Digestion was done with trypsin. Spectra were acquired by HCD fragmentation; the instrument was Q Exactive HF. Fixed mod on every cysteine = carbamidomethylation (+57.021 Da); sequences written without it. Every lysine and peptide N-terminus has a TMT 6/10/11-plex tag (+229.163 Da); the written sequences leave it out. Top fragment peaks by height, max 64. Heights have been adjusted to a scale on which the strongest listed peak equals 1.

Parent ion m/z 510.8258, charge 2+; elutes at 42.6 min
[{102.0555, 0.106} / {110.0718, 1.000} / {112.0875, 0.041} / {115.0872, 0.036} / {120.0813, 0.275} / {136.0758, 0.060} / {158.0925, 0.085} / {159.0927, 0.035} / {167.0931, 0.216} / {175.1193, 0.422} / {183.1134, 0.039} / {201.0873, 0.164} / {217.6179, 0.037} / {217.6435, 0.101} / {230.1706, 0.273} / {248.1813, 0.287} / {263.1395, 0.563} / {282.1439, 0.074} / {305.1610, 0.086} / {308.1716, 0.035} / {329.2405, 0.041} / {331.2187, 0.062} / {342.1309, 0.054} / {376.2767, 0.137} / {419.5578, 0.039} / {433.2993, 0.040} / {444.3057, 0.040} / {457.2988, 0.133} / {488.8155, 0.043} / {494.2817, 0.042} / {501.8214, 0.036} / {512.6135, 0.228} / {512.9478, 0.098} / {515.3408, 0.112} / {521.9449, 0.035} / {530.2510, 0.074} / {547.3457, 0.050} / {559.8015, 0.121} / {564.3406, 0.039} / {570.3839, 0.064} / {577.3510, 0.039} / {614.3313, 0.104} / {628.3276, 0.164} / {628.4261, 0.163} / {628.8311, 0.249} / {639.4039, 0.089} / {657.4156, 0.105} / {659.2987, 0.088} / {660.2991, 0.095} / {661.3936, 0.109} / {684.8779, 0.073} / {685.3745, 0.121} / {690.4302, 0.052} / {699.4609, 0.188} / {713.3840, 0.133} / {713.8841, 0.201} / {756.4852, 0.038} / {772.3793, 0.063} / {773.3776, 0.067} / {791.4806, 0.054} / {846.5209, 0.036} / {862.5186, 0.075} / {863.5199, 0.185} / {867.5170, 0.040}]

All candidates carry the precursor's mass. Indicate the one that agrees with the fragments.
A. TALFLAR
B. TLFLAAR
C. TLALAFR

The answer is C. Count the b and y ions that match: 5 for A, 6 for B and 9 for C.

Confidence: confident
Ions assigned: 175.1193 y(1), 120.0813 imm. F, 230.1706 intact tag, 699.4609 b(5), 628.4261 b(4), 515.3408 b(3), 305.1610 y(2)-NH3, 158.0925 y(1)-NH3, 331.2187 b(1), 690.4302 y(6), 112.0875 imm. R-NH3, 444.3057 b(2), 577.3510 y(5), 846.5209 b(6), 501.8214 precursor-H2O 2+